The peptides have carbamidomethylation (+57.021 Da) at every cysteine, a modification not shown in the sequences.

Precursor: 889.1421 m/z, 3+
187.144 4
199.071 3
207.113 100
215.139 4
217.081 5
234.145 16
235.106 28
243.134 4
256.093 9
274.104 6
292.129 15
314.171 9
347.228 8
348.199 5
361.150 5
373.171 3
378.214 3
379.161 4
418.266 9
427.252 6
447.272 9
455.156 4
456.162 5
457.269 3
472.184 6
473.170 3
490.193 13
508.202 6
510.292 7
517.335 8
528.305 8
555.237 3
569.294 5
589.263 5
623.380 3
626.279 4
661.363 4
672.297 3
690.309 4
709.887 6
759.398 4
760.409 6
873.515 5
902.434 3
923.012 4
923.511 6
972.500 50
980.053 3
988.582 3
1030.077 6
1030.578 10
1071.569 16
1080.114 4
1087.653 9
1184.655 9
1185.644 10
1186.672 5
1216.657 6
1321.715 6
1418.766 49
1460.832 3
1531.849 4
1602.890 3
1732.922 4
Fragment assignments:
187.144 TI-CO internal
199.071 SE-H2O internal
207.113 a2
215.139 TI internal
217.081 SE internal
234.145 y2
235.106 b2
243.134 IE internal
256.093 GSE-H2O internal
274.104 GSE internal
292.129 b3
314.171 IEA internal
347.228 y3
361.150 b4-H2O
373.171 GSEV internal
379.161 b4
418.266 y4
427.252 IIEA internal
447.272 PHLV internal
457.269 TIIE internal
490.193 b5-H2O
508.202 b5
517.335 y5
589.263 b6-H2O
626.279 PNEDVA internal
661.363 y12++
690.309 b7-H2O
709.887 y13++
923.012 y17++
923.511 y17++ iso1
972.500 y9
1030.077 y19++
1030.578 y19++ iso1
1071.569 y10
1184.655 y11
1321.715 y12
1418.766 y13
1531.849 y14
1602.890 y15
Proposed peptide: SFGSEVTIIEALPHLVPNEDVALSK
Confidence in the match: 99%
Chemical formula: C120H193N29O39
Calculated monoisotopic mass: 2664.4010 Da
Precursor mass error: +1.3 ppm
Intensity explained: 79%
Bond coverage: 17 of 24
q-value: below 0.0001
Observed mass: 2664.404 Da
Residues the ladder does not order: S1-F2, T7-I8, I9-E10, P17-D20, S24-K25

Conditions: The sample originates from Microbacterium sp. Sample conditions: strain: HG3. Protease used: trypsin. The peptides were measured on Q Exactive HF.